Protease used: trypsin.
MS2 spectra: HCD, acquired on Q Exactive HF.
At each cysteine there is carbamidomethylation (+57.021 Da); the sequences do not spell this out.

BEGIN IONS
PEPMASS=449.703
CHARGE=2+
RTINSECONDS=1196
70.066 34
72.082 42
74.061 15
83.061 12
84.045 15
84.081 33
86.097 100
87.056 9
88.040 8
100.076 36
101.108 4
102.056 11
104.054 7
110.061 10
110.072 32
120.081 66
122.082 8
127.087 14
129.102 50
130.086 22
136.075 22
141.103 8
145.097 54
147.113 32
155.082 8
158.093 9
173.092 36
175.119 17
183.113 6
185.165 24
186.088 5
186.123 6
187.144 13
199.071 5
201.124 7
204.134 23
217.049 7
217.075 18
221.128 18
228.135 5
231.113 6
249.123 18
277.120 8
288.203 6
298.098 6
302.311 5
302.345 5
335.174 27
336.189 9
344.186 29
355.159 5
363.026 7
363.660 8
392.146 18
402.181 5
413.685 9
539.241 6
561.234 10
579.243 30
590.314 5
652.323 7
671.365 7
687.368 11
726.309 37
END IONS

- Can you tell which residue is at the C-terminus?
  That is lysine (K).

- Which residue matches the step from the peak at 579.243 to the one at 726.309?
  The two peaks differ by 147.066; this matches phenylalanine (F), residue mass 147.068.

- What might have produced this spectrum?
  ATFEDMGK
Confidence in the match: confident, 99%

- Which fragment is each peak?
  74.061 → immonium T
84.045 → immonium E-H2O
84.081 → immonium K-NH3
88.040 → immonium D
101.108 → immonium K
102.056 → immonium E
104.054 → immonium M
120.081 → immonium F
129.102 → y1-H2O
130.086 → y1-NH3
145.097 → a2
147.113 → y1
155.082 → b2-H2O
173.092 → b2
186.123 → y2-H2O
204.134 → y2
335.174 → y3
363.660 → y6²⁺
392.146 → int. FED
561.234 → y5-H2O
579.243 → y5
726.309 → y6

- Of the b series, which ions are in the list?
  b2.

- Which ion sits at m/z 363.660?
  The peak at m/z 363.660 is y6²⁺: the last 6 residues (FEDMGK), charge 2+.

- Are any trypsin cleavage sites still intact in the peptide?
  None present.